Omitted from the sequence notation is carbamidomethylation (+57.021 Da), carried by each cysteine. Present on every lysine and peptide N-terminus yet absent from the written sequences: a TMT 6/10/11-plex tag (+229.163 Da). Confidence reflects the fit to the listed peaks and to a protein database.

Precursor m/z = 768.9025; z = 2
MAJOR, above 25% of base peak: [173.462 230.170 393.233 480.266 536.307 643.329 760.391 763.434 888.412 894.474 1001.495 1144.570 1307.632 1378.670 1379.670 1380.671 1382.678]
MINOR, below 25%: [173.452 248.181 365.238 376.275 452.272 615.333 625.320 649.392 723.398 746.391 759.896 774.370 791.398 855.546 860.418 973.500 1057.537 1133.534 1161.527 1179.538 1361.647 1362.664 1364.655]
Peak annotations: 230.170 (intact tag) | 365.238 (a1) | 376.275 (y1) | 393.233 (b1) | 452.272 (a2) | 480.266 (b2) | 536.307 (y2) | 615.333 (a3) | 625.320 (b3-H2O) | 643.329 (b3) | 649.392 (y3) | 759.896 (prec-H2O++) | 760.391 (prec-NH3++) | 763.434 (y4) | 774.370 (b4) | 860.418 (a5) | 888.412 (b5) | 894.474 (y5) | 973.500 (a6) | 1001.495 (b6) | 1057.537 (y6) | 1133.534 (a7) | 1144.570 (y7) | 1161.527 (b7)
ID: YSYMNICK (0.99)
Modified residues: only the fixed ones; Elemental formula: C63[13C]8H111N13[15N]2O18S2; Monoisotopic mass: 1535.7882 Da; Precursor mass error: +1.5 ppm; Cleavages seen: 7 of 7; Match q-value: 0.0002; Stretches of unproven order: none

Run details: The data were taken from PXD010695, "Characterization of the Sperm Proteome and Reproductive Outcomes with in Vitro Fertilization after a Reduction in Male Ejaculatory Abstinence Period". Species of origin: Homo sapiens. Sample conditions: material: sperm from semen; clinical group: normal. The protease here was trypsin. Spectra were recorded on Orbitrap Fusion using HCD fragmentation.